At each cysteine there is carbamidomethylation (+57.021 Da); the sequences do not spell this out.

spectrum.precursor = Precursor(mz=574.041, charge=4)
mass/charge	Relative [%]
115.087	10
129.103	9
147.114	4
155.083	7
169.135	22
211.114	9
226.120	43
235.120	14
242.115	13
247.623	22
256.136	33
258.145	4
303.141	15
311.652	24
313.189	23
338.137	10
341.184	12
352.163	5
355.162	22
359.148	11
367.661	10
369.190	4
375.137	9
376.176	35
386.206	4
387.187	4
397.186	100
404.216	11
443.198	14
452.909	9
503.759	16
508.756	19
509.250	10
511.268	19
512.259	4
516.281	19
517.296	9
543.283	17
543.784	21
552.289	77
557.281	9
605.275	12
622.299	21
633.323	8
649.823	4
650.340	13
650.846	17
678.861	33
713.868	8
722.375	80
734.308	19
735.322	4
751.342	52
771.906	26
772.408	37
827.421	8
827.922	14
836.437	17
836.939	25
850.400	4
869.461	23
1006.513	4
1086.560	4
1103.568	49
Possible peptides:
* PQGNPQEVSGPVPHGSAHLQEK | 99%
Mods: none
Chemical formula: C98H153N31O33
Share of listed intensity explained: 67%
Bonds covered: 12 of 21
Protein: PiggyBac transposable element-derived protein 1 (PGBD1, Q96JS3)
Protein positions: 176-197
Taxon: Homo sapiens
Order not fixed by the main ion series: P1-Q2, G3-N4, P5-Q6, G10-V12, G15-H18, Q20-E21
Fragment matches:
ion	m/z
y(1)-H2O	129.103
y(1)	147.114
GP internal	155.083
b(2)	226.120
PH internal	235.120
SGP internal	242.115
y(2)-H2O	258.145
VSGP internal	341.184
PQE internal	355.162
a(4)	369.190
y(3)-H2O	386.206
y(3)-NH3	387.187
b(4)	397.186
y(3)	404.216
y(13)+++	452.909
y(9)++	503.759
y(4)	517.296
y(10)-H2O++	543.283
y(10)-H2O++ M+1	543.784
y(10)++	552.289
b(6)-NH3	605.275
b(6)	622.299
y(13)++	678.861
y(14)-NH3++	713.868
y(14)++	722.375
b(7)	751.342
y(15)++	771.906
y(15)++ M+1	772.408
y(16)-H2O++	827.421
y(16)-NH3++	827.922
y(16)++	836.437
y(16)++ M+1	836.939
y(8)	869.461
y(9)	1006.513
y(10)	1103.568

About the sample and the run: Biological source: Homo sapiens. Peptides were generated by digestion with trypsin. Fragmentation used: HCD.